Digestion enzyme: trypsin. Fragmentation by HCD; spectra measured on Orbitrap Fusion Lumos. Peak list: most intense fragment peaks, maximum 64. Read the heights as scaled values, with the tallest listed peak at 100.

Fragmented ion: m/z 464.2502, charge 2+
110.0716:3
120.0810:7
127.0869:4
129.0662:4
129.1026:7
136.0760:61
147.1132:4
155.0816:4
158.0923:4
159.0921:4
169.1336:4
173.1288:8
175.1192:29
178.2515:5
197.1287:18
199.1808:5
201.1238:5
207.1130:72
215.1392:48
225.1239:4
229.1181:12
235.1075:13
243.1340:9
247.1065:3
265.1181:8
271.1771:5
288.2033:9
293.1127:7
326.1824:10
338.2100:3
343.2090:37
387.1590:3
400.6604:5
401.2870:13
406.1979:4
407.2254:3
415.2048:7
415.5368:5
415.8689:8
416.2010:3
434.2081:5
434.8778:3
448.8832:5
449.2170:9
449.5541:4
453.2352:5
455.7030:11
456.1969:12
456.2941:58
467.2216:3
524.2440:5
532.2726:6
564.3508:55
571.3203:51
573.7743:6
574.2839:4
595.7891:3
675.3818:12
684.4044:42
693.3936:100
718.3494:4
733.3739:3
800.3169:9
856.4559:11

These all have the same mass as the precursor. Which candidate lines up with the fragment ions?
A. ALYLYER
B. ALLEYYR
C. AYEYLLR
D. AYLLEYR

Option C.

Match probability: 0.99
Matched peaks:
| m/z | ion |
|---|---|
| 136.0760 | immonium Y |
| 158.0923 | y1-17 |
| 175.1192 | y1 |
| 207.1130 | a2 |
| 235.1075 | b2 |
| 265.1181 | int(YE-28) |
| 271.1771 | y2-17 |
| 288.2033 | y2 |
| 293.1127 | int(YE) |
| 401.2870 | y3 |
| 406.1979 | int(EYL) |
| 564.3508 | y4 |
| 675.3818 | y5-18 |
| 693.3936 | y5 |
| 856.4559 | y6 |
Likely also present: EILDLPAR, charge 2, m/z 463.77; its peaks: b2 243.1340, y3 343.2090, y4 456.2941, y5 571.3203, y6 684.4044